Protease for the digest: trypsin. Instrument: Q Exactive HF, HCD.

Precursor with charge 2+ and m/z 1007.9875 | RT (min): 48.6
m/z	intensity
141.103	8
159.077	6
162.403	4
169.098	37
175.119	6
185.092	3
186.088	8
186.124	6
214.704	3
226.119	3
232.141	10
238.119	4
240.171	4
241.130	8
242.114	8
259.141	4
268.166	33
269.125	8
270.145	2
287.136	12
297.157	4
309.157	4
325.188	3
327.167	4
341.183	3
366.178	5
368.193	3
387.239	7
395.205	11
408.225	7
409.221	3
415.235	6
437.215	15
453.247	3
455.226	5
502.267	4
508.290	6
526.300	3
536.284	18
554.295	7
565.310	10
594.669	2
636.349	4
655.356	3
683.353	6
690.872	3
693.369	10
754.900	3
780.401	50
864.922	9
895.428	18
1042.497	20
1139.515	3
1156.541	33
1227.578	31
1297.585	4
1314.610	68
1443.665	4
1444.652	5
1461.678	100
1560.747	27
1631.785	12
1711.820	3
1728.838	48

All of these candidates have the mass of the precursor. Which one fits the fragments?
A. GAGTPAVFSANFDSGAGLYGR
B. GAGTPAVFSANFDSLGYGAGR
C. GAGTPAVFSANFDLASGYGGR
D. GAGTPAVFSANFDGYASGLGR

GAGTPAVFSANFDSGAGLYGR, option A. Matched b and y ions per candidate: 22 for A, 18 for B, 17 for C and 17 for D.

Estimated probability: 99%
Peak annotations: 141.10 is PA-CO internal; 159.08 is GT internal; 169.10 is PA internal; 175.12 is y1; 186.09 is b3; 232.14 is y2; 259.14 is a4; 268.17 is PAV internal; 269.13 is b4-H2O; 270.15 is TPA internal; 287.14 is b4; 327.17 is AGTP internal; 366.18 is b5-H2O; 395.21 is y3; 415.24 is PAVF internal; 437.22 is b6-H2O; 455.23 is b6; 502.27 is PAVFS internal; 508.29 is y4; 526.30 is a7; 536.28 is b7-H2O; 554.30 is b7; 565.31 is y5; 636.35 is y6; 683.35 is b8-H2O; 693.37 is y7; 780.40 is y8; 864.92 is y17++; 895.43 is y9; 1042.50 is y10; 1139.52 is y11-NH3; 1156.54 is y11; 1227.58 is y12; 1297.59 is y13-NH3; 1314.61 is y13; 1443.67 is y14-H2O; 1444.65 is y14-NH3; 1461.68 is y14; 1560.75 is y15; 1631.79 is y16; 1711.82 is y17-NH3; 1728.84 is y17